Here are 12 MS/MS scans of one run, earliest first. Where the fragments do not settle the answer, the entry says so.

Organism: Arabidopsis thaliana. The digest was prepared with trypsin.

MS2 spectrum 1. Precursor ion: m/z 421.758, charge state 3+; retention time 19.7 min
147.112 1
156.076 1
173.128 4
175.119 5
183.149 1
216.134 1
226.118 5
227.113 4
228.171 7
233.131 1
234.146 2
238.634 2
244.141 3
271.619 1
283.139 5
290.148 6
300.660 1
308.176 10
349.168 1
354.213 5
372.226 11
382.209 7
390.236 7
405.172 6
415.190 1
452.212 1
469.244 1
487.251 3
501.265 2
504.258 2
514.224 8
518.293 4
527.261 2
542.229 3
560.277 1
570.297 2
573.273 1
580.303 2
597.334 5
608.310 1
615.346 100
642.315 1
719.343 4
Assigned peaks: none made
ID: unidentified

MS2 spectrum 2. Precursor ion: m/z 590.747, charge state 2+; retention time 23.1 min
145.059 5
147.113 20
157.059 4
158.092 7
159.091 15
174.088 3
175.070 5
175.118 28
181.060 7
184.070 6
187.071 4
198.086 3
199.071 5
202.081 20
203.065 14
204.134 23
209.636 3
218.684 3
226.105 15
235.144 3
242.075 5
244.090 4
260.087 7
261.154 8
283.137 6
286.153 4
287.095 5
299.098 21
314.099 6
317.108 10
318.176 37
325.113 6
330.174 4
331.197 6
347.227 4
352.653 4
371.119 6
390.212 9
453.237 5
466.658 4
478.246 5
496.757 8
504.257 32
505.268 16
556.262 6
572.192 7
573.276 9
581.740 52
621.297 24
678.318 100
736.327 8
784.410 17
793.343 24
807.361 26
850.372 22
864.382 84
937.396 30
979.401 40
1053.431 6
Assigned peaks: 147.113 [y(1)], 261.154 [y(2)], 318.176 [y(3)], 504.257 [y(4)], 678.318 [y(6)], 807.361 [y(7)], 864.382 [y(8)], 979.401 [y(9)], 202.081 [b(3)], 317.108 [b(4)], 573.276 [y(5)-H2O], 184.070 [b(3)-H2O], 299.098 [b(4)-H2O], 572.192 [b(7)-H2O], 174.088 [a(3)], 581.740 [precursor-H2O++], 145.059 [internal GS], 157.059 [internal SS-H2O], 175.070 [internal SS], 187.071 [internal GE], 203.065 [internal SD], 242.075 [internal GSD-H2O], 260.087 [internal GSD], 159.091 [imm W]
ID: GGSDGESSWGNK (98%)
Formula: C47H69N15O21 | Calculated monoisotopic mass: 1179.4792 Da | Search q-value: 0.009

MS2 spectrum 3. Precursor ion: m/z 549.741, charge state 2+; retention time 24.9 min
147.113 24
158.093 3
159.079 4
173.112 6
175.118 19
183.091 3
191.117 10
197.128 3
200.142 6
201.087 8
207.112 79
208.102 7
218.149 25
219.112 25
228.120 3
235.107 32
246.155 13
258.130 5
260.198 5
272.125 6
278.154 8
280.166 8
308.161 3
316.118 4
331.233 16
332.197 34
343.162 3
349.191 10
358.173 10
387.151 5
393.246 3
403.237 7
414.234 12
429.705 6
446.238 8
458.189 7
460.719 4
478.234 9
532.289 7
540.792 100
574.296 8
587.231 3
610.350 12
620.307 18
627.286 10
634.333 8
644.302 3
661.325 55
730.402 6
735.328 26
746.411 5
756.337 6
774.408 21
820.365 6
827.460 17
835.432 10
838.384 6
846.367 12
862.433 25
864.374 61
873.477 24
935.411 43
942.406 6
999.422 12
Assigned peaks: 147.113 [y(1)], 278.154 [y(2)], 349.191 [y(3)], 478.234 [y(4)], 620.307 [y(6)], 735.328 [y(7)], 864.374 [y(8)], 935.411 [y(9)], 235.107 [b(2)], 846.367 [y(8)-H2O], 207.112 [a(2)], 272.125 [internal AAE], 343.162 [internal AAEA], 387.151 [internal AEDA]
ID: YAEDAAEAMK (98%)
Formula: C46H71N11O18S | Calculated monoisotopic mass: 1097.4699 Da | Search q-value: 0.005

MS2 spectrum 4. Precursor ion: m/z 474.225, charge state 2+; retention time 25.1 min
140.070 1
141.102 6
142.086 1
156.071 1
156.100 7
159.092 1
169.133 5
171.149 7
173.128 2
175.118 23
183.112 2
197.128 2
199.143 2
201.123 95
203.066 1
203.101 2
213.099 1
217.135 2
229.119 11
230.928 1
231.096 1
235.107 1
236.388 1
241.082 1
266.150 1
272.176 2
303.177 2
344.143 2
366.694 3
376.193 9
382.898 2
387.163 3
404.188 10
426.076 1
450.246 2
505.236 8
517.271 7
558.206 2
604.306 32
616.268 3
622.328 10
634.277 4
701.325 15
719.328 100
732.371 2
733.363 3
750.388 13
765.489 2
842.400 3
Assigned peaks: 175.118 [y(1)], 404.188 [y(3)], 517.271 [y(4)], 604.306 [y(5)], 719.328 [y(6)], 229.119 [b(2)], 344.143 [b(3)], 387.163 [y(3)-NH3], 701.325 [y(6)-H2O], 201.123 [a(2)], 203.066 [internal DS]
ID: DIDSINDR (75%)

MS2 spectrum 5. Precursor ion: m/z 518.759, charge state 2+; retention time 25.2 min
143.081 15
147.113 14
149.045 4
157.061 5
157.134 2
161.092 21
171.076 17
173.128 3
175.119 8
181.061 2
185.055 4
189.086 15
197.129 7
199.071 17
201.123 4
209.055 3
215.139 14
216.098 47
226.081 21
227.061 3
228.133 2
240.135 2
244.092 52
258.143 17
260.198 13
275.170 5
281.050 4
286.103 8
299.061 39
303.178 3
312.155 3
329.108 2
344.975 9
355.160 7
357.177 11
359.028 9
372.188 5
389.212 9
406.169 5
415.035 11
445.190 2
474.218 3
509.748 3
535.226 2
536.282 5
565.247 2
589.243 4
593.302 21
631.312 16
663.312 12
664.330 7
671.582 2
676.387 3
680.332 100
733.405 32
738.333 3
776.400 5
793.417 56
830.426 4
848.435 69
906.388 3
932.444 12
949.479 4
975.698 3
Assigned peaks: 147.113 [y(1)], 275.170 [y(2)], 389.212 [y(3)], 536.282 [y(4)], 593.302 [y(5)], 680.332 [y(6)], 793.417 [y(7)], 244.092 [b(2)], 357.177 [b(3)], 258.143 [y(2)-NH3], 372.188 [y(3)-NH3], 663.312 [y(6)-NH3], 776.400 [y(7)-NH3], 226.081 [b(2)-H2O], 216.098 [a(2)], 509.748 [precursor-H2O++], 173.128 [internal IS-CO], 201.123 [internal IS], 406.169 [internal SGFN]
ID: NEISGFNQK (95%)
Formula: C44H69N13O16 | Calculated monoisotopic mass: 1035.4985 Da | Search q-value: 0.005

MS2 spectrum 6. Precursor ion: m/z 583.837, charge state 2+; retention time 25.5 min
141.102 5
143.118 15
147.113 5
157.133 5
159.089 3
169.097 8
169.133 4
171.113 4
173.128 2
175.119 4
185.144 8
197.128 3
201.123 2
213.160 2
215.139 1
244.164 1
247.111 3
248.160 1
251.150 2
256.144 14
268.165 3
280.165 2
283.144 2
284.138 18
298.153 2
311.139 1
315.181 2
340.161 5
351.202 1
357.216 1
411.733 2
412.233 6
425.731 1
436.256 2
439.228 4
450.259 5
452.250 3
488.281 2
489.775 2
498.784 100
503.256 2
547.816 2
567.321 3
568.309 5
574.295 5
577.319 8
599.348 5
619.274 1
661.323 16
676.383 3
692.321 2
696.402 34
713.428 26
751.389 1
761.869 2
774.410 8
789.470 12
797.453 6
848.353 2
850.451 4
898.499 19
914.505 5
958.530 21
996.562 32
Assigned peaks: 147.113 [y(1)], 488.281 [y(4)], 713.428 [y(6)], 357.216 [y(6)++], 450.259 [y(7)++], 996.562 [y(8)], 498.784 [y(8)++], 171.113 [b(2)], 268.165 [b(3)], 568.309 [y(5)-NH3], 696.402 [y(6)-NH3], 452.250 [b(8)-H2O++], 143.118 [a(2)], 169.133 [internal VP-CO], 197.128 [internal VP], 256.144 [internal PW-CO], 284.138 [internal PW], 315.181 [internal WK], 340.161 [internal PNQ], 412.233 [internal PWK], 439.228 [internal PNQV], 751.389 [internal PWKPNQ], 159.089 [imm W]
ID: AVPWKPNQVK (65%)

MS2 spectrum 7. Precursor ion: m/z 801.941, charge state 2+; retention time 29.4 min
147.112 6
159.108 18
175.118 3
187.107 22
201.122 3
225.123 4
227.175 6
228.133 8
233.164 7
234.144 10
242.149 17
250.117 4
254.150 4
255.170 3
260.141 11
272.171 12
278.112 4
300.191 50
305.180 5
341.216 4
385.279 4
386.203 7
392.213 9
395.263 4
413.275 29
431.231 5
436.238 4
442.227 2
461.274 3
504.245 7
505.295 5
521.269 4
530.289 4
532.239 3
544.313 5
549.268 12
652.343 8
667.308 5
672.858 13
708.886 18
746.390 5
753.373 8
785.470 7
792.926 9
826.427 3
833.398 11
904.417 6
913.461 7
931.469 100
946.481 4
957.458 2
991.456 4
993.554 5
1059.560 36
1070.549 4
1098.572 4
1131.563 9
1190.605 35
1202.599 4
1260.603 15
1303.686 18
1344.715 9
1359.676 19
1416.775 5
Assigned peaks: none made
ID: unknown

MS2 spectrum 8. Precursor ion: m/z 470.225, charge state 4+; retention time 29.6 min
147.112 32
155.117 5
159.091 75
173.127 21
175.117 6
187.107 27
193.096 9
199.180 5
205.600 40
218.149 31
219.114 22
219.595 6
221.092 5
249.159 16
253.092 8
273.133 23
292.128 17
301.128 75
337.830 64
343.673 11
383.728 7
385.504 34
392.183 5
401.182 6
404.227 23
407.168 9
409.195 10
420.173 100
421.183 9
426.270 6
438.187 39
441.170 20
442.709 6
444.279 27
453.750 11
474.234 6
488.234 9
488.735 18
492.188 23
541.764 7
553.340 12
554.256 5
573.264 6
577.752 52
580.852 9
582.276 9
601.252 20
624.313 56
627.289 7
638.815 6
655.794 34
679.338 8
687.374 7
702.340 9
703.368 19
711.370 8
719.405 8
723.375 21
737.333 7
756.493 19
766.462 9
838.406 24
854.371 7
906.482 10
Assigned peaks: none made
ID: unidentified
Seems to contain ions of: HYHYISTHDVGYWAK (4+, m/z 469.98): 147.112 [y(1)], 218.149 [y(2)], 301.128 [b(2)], 404.227 [y(3)], 438.187 [b(3)], 601.252 [b(4)], 624.313 [y(5)], 838.406 [y(7)]

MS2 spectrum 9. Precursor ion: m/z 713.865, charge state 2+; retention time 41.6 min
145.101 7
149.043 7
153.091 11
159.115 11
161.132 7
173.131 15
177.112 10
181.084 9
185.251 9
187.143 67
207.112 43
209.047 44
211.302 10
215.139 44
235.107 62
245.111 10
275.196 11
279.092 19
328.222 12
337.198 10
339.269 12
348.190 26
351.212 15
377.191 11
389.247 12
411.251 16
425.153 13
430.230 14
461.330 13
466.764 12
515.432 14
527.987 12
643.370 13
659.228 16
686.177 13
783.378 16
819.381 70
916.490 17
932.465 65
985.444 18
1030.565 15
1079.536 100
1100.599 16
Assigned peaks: none made
ID: not identified

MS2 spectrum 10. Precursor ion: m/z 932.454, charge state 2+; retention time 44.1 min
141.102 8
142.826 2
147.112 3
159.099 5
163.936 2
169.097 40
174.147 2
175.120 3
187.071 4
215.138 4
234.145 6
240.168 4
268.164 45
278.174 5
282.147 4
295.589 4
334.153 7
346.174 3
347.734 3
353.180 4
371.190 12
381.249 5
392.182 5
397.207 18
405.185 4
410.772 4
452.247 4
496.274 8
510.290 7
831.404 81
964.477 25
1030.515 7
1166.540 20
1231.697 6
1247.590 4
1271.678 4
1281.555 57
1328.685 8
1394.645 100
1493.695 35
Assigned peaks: none made
ID: unidentified

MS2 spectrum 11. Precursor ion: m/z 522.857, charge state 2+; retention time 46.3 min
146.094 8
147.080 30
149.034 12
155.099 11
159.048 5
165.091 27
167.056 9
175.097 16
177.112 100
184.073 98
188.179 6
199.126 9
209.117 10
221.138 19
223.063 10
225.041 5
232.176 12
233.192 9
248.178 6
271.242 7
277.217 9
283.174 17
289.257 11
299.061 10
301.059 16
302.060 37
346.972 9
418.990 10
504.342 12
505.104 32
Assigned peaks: none made
ID: no peptide assigned

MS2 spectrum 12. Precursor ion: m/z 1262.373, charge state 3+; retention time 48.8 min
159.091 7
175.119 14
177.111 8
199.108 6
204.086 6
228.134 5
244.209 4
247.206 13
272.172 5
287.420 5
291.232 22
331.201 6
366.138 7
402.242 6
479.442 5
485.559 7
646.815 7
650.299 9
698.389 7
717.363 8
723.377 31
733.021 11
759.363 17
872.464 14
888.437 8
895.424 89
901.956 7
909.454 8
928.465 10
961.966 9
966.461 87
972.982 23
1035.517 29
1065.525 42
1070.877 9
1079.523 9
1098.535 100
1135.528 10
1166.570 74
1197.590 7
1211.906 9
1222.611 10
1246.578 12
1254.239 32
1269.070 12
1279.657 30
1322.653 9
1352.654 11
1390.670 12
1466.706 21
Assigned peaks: none made
ID: none found